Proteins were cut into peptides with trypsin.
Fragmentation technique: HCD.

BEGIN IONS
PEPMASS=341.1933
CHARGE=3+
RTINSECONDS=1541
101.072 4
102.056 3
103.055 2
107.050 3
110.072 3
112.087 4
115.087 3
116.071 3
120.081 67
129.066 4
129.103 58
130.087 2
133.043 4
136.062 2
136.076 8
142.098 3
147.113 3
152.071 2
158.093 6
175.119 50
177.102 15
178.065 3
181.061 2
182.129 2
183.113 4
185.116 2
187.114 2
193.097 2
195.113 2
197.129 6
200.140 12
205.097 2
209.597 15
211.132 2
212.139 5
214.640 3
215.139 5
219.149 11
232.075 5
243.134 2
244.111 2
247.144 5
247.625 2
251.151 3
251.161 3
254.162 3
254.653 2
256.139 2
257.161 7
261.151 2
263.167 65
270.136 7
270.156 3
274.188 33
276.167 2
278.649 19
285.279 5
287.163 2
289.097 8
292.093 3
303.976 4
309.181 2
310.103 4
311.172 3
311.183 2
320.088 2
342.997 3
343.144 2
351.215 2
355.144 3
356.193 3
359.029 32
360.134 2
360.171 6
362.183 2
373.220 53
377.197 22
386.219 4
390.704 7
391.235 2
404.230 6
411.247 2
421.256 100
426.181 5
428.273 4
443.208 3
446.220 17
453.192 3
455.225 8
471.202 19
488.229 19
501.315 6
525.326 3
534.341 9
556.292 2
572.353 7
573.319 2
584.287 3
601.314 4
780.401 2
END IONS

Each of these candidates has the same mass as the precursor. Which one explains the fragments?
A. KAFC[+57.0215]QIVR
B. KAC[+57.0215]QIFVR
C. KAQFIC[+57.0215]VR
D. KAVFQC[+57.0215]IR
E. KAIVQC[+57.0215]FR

Candidate B. Totals of matched b and y ions: 3 for A, 9 for B, 3 for C, 3 for D and 2 for E.

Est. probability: 0.99
Ion assignments: {"421.256": "y3", "120.081": "imm(F)", "175.119": "y1", "274.188": "y2", "488.229": "b4", "471.202": "b4-NH3", "200.140": "b2", "534.341": "y4", "257.161": "y2-NH3", "404.230": "y3-NH3", "360.171": "b3", "158.093": "y1-NH3", "183.113": "b2-NH3", "601.314": "b5", "112.087": "imm(R-NH3)", "133.043": "imm(C(cam))", "101.072": "imm(Q)", "584.287": "b5-NH3", "182.129": "b2-H2O", "211.132": "y3^2", "360.134": "int. AC[+57.0215]Q", "343.144": "b3-NH3", "573.319": "a5"}